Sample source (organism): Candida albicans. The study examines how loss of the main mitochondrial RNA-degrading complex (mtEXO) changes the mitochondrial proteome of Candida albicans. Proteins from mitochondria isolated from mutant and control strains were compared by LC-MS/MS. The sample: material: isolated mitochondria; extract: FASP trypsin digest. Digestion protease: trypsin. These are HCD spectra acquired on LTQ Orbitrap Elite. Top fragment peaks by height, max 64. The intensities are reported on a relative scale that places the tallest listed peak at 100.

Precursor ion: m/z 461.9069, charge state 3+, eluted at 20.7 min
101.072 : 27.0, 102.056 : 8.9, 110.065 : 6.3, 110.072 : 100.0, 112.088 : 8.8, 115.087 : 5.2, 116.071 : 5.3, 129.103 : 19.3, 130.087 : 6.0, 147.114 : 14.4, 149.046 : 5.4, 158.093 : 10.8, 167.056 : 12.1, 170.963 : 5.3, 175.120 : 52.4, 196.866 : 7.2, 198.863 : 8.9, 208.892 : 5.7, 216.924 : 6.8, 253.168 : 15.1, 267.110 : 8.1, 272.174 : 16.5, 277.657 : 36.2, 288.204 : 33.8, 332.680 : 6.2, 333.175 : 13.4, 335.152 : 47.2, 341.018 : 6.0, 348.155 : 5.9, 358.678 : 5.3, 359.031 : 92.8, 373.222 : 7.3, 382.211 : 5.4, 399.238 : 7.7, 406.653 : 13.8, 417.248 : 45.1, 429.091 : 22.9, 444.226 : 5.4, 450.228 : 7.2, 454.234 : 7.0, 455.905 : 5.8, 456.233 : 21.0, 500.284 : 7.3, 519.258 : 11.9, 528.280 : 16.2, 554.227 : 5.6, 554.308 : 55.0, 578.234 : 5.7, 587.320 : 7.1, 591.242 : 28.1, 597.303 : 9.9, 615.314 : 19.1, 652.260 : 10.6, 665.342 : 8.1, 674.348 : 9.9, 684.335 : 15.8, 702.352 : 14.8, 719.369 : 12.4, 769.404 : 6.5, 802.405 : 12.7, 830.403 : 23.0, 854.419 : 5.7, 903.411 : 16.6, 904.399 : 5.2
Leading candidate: IREESSQHELR
Estimated confidence: secure
Runners-up: none
Molecular formula: C56H94N20O21; Precursor error: +6.2 ppm; Share of listed intensity explained: 58%; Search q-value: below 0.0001; Species: Candida albicans; Residues the ladder does not order: I1-E3
Fragment assignments: y1 (175.120) | y2 (288.204) | y3 (417.248) | y4 (554.308) | y4^2 (277.657) | y6 (769.404) | b3 (399.238) | b4 (528.280) | b5 (615.314) | b6 (702.352) | b7 (830.403) | y1-NH3 (158.093) | y5-NH3 (665.342) | y5-H2O^2 (332.680) | y5-NH3^2 (333.175) | b2-NH3 (253.168) | b3-NH3 (382.211) | b5-H2O (597.303) | b6-H2O (684.335) | a4 (500.284) | a5 (587.320) | a6 (674.348) | a7 (802.405) | precursor-H2O^3 (455.905) | precursor-NH3^3 (456.233) | internal HE (267.110) | imm. Q (101.072) | imm. E (102.056) | imm. H (110.072) | imm. R-NH3 (112.088)